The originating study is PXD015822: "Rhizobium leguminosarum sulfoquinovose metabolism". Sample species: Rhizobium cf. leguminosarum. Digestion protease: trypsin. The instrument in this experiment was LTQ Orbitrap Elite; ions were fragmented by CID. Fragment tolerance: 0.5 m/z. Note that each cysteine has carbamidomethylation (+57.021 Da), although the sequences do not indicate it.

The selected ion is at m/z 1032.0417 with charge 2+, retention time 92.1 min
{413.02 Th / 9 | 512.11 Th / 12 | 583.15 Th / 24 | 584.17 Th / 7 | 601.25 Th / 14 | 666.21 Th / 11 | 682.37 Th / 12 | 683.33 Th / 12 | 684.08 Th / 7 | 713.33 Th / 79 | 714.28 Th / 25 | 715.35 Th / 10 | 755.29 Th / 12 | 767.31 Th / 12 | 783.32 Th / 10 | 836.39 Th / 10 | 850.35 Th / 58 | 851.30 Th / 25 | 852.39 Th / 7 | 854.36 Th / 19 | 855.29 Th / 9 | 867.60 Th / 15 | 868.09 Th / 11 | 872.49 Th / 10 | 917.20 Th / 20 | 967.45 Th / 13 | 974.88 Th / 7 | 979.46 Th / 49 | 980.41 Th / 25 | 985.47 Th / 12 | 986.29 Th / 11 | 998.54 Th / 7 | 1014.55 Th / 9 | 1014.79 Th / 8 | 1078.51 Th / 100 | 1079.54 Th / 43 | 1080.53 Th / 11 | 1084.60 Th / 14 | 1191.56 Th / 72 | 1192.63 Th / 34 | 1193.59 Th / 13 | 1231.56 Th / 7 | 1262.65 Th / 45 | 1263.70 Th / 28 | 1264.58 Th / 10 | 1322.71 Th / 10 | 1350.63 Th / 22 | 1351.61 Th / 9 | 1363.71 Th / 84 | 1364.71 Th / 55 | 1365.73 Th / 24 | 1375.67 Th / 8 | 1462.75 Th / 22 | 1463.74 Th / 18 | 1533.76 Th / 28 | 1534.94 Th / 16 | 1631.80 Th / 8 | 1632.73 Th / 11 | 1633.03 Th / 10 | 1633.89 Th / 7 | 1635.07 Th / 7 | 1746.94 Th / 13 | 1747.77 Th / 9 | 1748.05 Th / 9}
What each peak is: 413.02 = b4-H2O, 512.11 = b5-H2O, 583.15 = b6-H2O, 601.25 = b6, 682.37 = b7-H2O or y13^2+, 713.33 = y7, 714.28 = y7 M+1, 767.31 = y15^2+, 783.32 = b8-H2O, 850.35 = y8, 851.30 = y8 M+1, 854.36 = b9-H2O, 855.29 = b9-H2O M+1, 867.60 = y17^2+, 872.49 = b9, 917.20 = y18^2+, 967.45 = b10-H2O, 974.88 = y19^2+, 979.46 = y9, 980.41 = y9 M+1, 985.47 = b10, 1078.51 = y10, 1079.54 = y10 M+1, 1084.60 = b11, 1191.56 = y11, 1192.63 = y11 M+1, 1262.65 = y12, 1263.70 = y12 M+1, 1350.63 = b13, 1351.61 = b13 M+1, 1363.71 = y13, 1364.71 = y13 M+1, 1462.75 = y14, 1463.74 = y14 M+1, 1533.76 = y15, 1534.94 = y15 M+1, 1631.80 = b16, 1632.73 = y16, 1746.94 = b17, 1747.77 = b17 M+1
First choice: DDVTVAVTAIVEHPALDAAR
Chance of being right: 0.99
Lower-ranked matches: nothing close
Molecular formula: C89H147N25O31
Calculated mass: 2062.0695 Da
Precursor mass error: -0.3 ppm
Explained intensity: 82%
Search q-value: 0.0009
Measured neutral mass: 2062.069 Da